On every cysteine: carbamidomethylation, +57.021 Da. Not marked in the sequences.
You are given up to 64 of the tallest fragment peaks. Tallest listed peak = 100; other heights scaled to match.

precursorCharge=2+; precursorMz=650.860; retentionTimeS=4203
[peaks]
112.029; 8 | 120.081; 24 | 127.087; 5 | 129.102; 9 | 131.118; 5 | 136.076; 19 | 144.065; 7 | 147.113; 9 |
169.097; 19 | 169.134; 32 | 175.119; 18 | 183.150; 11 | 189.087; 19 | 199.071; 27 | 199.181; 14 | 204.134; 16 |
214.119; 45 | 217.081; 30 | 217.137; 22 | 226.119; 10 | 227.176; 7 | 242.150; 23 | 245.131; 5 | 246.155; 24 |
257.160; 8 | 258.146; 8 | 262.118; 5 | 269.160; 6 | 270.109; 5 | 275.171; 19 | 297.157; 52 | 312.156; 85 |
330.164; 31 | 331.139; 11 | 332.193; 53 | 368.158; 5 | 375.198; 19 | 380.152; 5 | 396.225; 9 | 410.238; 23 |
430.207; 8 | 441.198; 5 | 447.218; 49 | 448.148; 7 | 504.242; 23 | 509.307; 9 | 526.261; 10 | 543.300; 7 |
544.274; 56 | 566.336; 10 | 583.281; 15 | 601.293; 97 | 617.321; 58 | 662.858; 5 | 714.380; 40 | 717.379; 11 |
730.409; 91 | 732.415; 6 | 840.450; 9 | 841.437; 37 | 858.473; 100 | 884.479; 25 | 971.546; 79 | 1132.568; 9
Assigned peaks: 175.119: y1, 246.155: y2, 375.198: y3, 504.242: y4, 617.321: y5, 730.409: y6, 858.473: y7, 971.546: y8, 217.081: b2, 330.164: b3, 840.450: y7-H2O, 841.437: y7-NH3, 199.071: b2-H2O, 312.156: b3-H2O, 189.087: a2, 199.181: internal-LL-CO, 227.176: internal-LL, 242.150: internal-LQ
Peptide call: DTLLQIIEEAR
Estimated probability: 0.99
Could also be: none close
Elemental formula: C56H97N15O20
Monoisotopic mass: 1299.7034 Da
Bonds covered: 9 of 10
Measured neutral mass: 1299.705 Da
Stretches of unproven order: D1-T2

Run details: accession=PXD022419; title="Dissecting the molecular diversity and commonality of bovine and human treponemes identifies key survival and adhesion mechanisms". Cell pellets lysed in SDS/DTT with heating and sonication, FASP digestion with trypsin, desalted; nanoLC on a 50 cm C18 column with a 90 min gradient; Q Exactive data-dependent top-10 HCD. Conditions of this sample: organism: Treponema pedis; material: cell pellet. The digest was prepared with trypsin. Measurements were performed with Q Exactive as the instrument.